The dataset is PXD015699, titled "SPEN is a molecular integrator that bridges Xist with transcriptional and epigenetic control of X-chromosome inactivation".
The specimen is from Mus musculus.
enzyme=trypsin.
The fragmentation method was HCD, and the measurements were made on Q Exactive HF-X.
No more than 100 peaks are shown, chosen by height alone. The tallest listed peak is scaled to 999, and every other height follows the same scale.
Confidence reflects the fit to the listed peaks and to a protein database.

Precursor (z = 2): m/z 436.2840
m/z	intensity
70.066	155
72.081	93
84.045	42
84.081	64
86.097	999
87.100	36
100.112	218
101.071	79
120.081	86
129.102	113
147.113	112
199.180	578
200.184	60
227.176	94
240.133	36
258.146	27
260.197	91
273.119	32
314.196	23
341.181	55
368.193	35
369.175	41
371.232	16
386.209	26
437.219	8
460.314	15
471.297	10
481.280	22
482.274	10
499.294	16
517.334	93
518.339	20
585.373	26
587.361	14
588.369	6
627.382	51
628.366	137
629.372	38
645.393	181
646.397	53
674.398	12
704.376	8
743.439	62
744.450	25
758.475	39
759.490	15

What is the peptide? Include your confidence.
LIQGSILK
Posterior probability: 99%

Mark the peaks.
* 147.11 = y1
* 260.20 = y2
* 460.31 = y4
* 517.33 = y5
* 645.39 = y6
* 758.48 = y7
* 227.18 = b2
* 129.10 = y1-18
* 627.38 = y6-18
* 628.37 = y6-17
* 314.20 = y6-18^2
* 371.23 = y7-17^2
* 481.28 = b5-18
* 199.18 = a2
* 240.13 = int GSI-18
* 258.15 = int GSI
* 273.12 = int QGS
* 84.05 = imm Q-17
* 84.08 = imm K-17
* 86.10 = imm L/I
* 101.07 = imm Q
* 87.10 = imm L/I iso1
* 200.18 = a2 iso1
* 518.34 = y5 iso1
* 629.37 = y6-17 iso1
* 646.40 = y6 iso1

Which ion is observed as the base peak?
The peak at m/z 86.097 is imm L/I: the immonium ion of leucine or isoleucine.